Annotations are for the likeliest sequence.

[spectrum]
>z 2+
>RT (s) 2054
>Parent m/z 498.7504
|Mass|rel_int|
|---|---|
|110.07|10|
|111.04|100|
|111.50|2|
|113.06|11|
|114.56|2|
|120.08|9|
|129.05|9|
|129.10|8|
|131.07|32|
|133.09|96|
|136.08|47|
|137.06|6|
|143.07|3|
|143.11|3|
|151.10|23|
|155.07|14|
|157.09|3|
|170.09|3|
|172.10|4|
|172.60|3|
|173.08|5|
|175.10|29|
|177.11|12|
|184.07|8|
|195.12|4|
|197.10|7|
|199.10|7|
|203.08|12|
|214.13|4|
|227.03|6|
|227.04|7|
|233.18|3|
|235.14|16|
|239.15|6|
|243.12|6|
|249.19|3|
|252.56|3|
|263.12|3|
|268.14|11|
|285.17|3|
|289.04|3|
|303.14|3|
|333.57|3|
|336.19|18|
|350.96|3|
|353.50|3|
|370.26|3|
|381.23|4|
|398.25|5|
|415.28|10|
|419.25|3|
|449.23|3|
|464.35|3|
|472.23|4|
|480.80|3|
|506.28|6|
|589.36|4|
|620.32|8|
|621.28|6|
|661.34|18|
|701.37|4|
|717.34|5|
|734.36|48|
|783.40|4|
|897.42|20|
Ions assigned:
136.08  imm Y
235.14  a2
419.25  y3
472.23  NNSR internal
506.28  y4
620.32  y5
717.34  b6-NH3
734.36  b6
897.42  y7
ID: VYNNSRML
Match probability: 99%
Molecular formula: C42H69N13O13S | Theoretical neutral mass: 995.4859 Da | Precursor mass error: +0.4 ppm | Protein: Ataxin-2-like protein (ATXN2L, Q8WWM7) | Protein positions: 117-124 | Species: Homo sapiens | Observed mass: 995.486 Da | Order not shown by the fragments: Y2-N3, M7-L8

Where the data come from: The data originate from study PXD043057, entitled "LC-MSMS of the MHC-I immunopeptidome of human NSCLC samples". The biological source of the sample is Homo sapiens. Conditions of this sample: material: lung tumor tissue; clinical group: non-small cell lung carcinoma; extract: MHC class I immunoprecipitation (W6/32), eluted peptides. Protease digestion: not performed. What were the spectra measured on? orbitrap.